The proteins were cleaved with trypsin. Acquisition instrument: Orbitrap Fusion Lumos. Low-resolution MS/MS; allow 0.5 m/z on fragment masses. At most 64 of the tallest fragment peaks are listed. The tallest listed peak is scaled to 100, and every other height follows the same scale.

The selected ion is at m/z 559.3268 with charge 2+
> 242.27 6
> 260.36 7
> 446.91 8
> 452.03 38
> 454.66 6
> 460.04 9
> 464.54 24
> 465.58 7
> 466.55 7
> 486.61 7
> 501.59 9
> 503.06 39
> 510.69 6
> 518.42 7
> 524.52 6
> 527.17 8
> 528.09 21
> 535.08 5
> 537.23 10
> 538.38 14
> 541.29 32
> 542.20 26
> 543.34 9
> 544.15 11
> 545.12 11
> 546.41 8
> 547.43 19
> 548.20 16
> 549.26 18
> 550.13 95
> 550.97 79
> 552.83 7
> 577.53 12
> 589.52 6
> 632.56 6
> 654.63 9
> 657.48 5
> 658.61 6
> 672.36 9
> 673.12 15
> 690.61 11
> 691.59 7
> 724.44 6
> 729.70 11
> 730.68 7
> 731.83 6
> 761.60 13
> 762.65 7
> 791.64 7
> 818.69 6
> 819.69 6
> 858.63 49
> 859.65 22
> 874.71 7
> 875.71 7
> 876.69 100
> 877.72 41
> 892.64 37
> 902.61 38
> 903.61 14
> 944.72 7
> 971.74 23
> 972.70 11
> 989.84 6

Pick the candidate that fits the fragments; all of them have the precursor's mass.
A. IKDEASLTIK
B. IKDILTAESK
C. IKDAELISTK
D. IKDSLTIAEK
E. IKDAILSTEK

Option: E; peptide: IKDAILSTEK. Totals of matched b and y ions: 9 for A, 7 for B, 7 for C, 8 for D and 11 for E.

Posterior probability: 99%
Fragment assignments: b2 (242.27); y4 (464.54); y4 isotope (465.58); y9^2 (503.06); b5-NH3 (524.52); precursor-H2O^2 (550.13); y5 (577.53); b6 (654.63); y6 (690.61); y7 (761.60); y7 isotope (762.65); y8 (876.69); y8 isotope (877.72); b9 (971.74); b9 isotope (972.70)